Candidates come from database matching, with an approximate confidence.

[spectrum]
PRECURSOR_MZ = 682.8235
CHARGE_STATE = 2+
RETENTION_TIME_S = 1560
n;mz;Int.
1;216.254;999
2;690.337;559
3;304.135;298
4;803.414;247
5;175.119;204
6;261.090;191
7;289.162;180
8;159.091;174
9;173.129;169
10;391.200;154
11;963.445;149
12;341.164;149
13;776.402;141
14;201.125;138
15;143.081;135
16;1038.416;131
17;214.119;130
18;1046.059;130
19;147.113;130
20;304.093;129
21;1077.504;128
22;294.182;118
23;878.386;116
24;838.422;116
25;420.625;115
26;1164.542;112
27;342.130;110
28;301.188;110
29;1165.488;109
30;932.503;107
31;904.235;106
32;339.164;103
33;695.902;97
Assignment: LSSNC[Carbamidomethyl]IC[Carbamidomethyl]QINR
How sure: 99%
Modifications: carbamidomethylation on C5 and carbamidomethylation on C7; Calculated monoisotopic mass: 1363.6337 Da; Precursor error: -0.9 ppm; Intensity explained: 32%; Bond coverage: 7 of 10; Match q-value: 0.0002; Organism: Bos taurus; Measured neutral mass: 1363.632 Da
Interpreted peaks:
m/z 173.129: a2
m/z 175.119: y1
m/z 201.125: b2
m/z 289.162: y2
m/z 690.337: y5
m/z 803.414: y6
m/z 963.445: y7
m/z 1077.504: y8
m/z 1164.542: y9

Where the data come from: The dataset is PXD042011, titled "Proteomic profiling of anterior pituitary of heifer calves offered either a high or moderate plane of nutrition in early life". Source species: Bos taurus. The sample: material: anterior pituitary; time: 21 weeks of age. Digestion: trypsin. How were the spectra acquired? On Q Exactive HF, using HCD.